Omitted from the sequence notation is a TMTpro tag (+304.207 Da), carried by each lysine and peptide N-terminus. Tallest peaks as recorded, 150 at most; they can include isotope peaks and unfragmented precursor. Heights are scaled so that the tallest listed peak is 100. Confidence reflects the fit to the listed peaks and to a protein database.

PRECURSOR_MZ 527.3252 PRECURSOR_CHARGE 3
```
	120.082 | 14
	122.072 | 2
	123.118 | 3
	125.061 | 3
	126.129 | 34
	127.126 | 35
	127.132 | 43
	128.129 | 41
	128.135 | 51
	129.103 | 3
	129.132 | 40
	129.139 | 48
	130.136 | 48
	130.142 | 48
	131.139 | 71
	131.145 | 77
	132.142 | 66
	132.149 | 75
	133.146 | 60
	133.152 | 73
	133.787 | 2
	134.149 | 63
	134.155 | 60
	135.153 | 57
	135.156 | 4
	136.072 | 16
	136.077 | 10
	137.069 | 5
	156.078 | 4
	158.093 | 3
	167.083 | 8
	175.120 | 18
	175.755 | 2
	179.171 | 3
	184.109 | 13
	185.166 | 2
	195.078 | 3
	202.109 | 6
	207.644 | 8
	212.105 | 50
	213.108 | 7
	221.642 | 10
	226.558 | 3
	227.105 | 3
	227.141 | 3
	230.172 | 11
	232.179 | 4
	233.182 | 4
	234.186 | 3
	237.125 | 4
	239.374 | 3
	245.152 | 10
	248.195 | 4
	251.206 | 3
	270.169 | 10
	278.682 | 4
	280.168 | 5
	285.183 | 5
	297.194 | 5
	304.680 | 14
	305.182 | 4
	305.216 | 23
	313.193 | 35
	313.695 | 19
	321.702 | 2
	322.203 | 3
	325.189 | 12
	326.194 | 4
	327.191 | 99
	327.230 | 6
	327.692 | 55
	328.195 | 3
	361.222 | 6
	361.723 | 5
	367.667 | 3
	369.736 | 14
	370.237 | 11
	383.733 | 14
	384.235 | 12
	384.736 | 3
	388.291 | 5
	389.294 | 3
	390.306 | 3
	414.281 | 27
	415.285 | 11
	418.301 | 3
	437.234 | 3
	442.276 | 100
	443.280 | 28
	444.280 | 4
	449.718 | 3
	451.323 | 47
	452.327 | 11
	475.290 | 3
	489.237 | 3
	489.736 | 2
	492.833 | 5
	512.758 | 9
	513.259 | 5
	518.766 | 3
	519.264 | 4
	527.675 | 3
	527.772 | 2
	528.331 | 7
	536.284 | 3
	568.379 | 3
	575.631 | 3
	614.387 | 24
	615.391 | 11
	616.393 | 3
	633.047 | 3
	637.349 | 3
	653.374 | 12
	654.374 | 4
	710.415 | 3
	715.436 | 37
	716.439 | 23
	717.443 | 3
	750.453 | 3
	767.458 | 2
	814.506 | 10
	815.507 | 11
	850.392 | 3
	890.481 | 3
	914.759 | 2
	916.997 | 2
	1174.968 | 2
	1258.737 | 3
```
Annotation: 451.323 [y1] | 614.387 [y2] | 715.436 [y3] | 814.506 [y4] | 442.276 [b1] | 221.642 [b1^2] | 270.169 [b2^2] | 653.374 [b3] | 327.191 [b3^2] | 383.733 [b4^2] | 414.281 [a1] | 184.109 [internal-PN-28] | 212.105 [internal-PN] | 325.189 [internal-PNI] | 136.077 [imm(Y)] | 305.216 [cleaved tag] | 126.129 [reporter ion] | 127.126 [reporter ion] | 127.132 [reporter ion] | 128.129 [reporter ion] | 128.135 [reporter ion] | 129.132 [reporter ion] | 129.139 [reporter ion] | 130.136 [reporter ion] | 130.142 [reporter ion] | 131.139 [reporter ion] | 131.145 [reporter ion] | 132.142 [reporter ion] | 132.149 [reporter ion] | 133.146 [reporter ion] | 133.152 [reporter ion] | 134.149 [reporter ion] | 134.155 [reporter ion] | 135.153 [reporter ion] | 135.156 [reporter ion] | 213.108 [internal-PN+i] | 326.194 [internal-PNI+i] | 327.692 [b3^2+i] | 328.195 [b3^2+2i] | 384.235 [b4^2+i] | 384.736 [b4^2+2i] | 415.285 [a1+i] | 443.280 [b1+i] | 444.280 [b1+2i] | 452.327 [y1+i] | 615.391 [y2+i] | 616.393 [y2+2i] | 654.374 [b3+i] | 716.439 [y3+i] | 717.443 [y3+2i] | 815.507 [y4+i]
Putative peptide: HPNIVTYK
P(correct): 99%
Could also be: none found
PTMs: only the fixed ones; Formula: C61[13C]14H120N14[15N]4O18; Precursor mass error: +10.0 ppm; Explained intensity: 81%; Bond coverage: 7 of 7; Species: Mus musculus; Observed mass: 1578.954 Da

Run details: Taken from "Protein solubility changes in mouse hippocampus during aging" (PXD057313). In terms of species, the sample is from Mus musculus. Experimental condition: run type: fraction series; material: hippocampus; fraction: 8. The protease used was trypsin. Mass spectrometer: Orbitrap Exploris 480. Fragmentation method: HCD.